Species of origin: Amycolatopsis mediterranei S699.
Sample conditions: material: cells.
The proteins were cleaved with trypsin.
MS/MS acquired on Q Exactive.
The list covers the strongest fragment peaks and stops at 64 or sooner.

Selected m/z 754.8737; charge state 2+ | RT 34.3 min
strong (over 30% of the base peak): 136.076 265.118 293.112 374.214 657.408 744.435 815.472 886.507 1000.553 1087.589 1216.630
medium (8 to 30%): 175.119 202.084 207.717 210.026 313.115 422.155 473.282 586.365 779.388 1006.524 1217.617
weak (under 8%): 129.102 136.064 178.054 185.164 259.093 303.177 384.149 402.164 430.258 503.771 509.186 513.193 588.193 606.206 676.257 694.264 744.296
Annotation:
y1	175.12
y2	303.18
y3	374.21
y4	473.28
y5	586.37
y6	657.41
y7	744.44
y8	815.47
y9	886.51
y10	1000.55
y11	1087.59
y12	1216.63
b2	293.11
b3	422.16
b4	509.19
b6	694.26
b5-NH3	606.21
b6-H2O	676.26
a2	265.12
int SN	202.08
int EE	259.09
int ESNA	402.16
Y immonium	136.08
Assignment: YEESNAASAIVAQR
How sure: 0.99
Modifications: none | Theoretical neutral mass: 1507.7267 Da | Mass error: +4.1 ppm | Intensity explained: 84% | Cleavages seen: 12 of 13 | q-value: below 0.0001 | Precursor neutral mass: 1507.733 Da